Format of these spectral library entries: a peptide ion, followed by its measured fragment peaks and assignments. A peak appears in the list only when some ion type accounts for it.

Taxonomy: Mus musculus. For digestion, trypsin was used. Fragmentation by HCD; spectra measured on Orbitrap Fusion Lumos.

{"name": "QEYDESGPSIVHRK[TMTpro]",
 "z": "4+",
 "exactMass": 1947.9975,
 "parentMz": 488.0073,
 "ms2": [[102.0550,10,"Imm-E"],[110.0711,7,"Imm-H"],[136.0758,55,"Imm-Y"],[157.0969,6,"internal PS-CO"],[167.0815,8,"internal PS-H2O"],[185.0918,8,"internal PS"],[217.0822,9,"internal ES"],[230.1137,5,"a2"],[240.0981,12,"b2-H2O"],[241.0816,9,"b2-NH3"],[245.0769,12,"internal DE"],[251.1028,5,"internal YD-CO"],[258.1091,9,"b2"],[279.0979,19,"internal YD"],[304.2133,7,"y2^2"],[305.2149,16,"cleaved tag"],[364.2302,5,"y3-NH3^2"],[372.7444,13,"y3^2"],[380.9111,30,"y7^3"],[403.1609,9,"b3-H2O"],[404.1445,9,"b3-NH3"],[422.2780,48,"y4^2"],[451.3203,25,"y1"],[478.8203,35,"y5^2"],[513.8239,9,"y6-NH3^2"],[518.1894,34,"b4-H2O"],[522.3364,100,"y6^2"],[536.1990,9,"b4"],[561.8577,8,"y7-H2O^2"],[562.3521,8,"y7-NH3^2"],[570.8633,60,"y7^2"],[599.3732,43,"y8^2"],[642.8901,32,"y9^2"],[647.2313,11,"b5-H2O"],[665.2425,8,"b5"],[791.2845,8,"b7-H2O"]]}
P(correct): 99%

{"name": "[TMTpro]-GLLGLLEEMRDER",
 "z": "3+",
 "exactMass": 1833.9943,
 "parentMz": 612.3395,
 "ms2": [[175.1191,24,"y1"],[286.1509,4,"y2-H2O"],[287.1353,4,"y2-NH3"],[304.1619,100,"y2"],[353.6691,9,"y5^2"],[418.1904,3,"y6^2"],[419.1886,4,"y3"],[475.3206,9,"b2"],[532.2174,3,"internal EMRD"],[588.4058,5,"b3"],[645.4265,24,"b4"],[689.3042,4,"y5-NH3"],[758.5114,16,"b5"],[766.4287,60,"b11^2"],[818.3497,5,"y6-NH3"],[947.3902,11,"y7-NH3"],[1000.6414,3,"b7"],[1060.4733,7,"y8-NH3"],[1230.5800,7,"y10-NH3"]]}
P(correct): 99%

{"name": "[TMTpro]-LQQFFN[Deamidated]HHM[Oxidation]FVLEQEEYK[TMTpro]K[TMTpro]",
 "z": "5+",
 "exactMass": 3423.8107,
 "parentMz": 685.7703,
 "ms2": [[101.0711,34,"Imm-Q"],[102.0551,18,"Imm-E"],[110.0714,18,"Imm-H"],[120.0809,100,"Imm-F"],[136.0759,26,"Imm-Y"],[305.2148,49,"cleaved tag"],[390.3031,13,"a1"],[418.2990,97,"b1"],[442.3150,52,"y2^2"],[451.3204,87,"y1"],[502.2495,17,"b9^3"],[523.8471,82,"y3^2"],[546.3577,82,"b2"],[551.2739,19,"b10^3"],[588.3688,92,"y4^2"],[610.8235,17,"b7^2"],[643.8844,14,"y5-H2O^2"],[652.8904,75,"y5^2"],[674.4166,77,"b3"],[679.3552,30,"b8^2"],[708.4078,28,"y6-NH3^2"],[716.9189,35,"y6^2"],[752.8712,35,"b9^2"],[772.4341,14,"y7-H2O^2"],[781.4443,31,"y7^2"],[821.4884,26,"b4"],[826.4059,37,"b10^2"],[837.9846,19,"y8^2"],[875.9396,36,"b11^2"],[932.4792,14,"b12^2"],[968.5555,14,"b5"],[997.0040,13,"b13^2"],[1083.5820,33,"b6"],[1220.6444,13,"b7"]]}
P(correct): 98%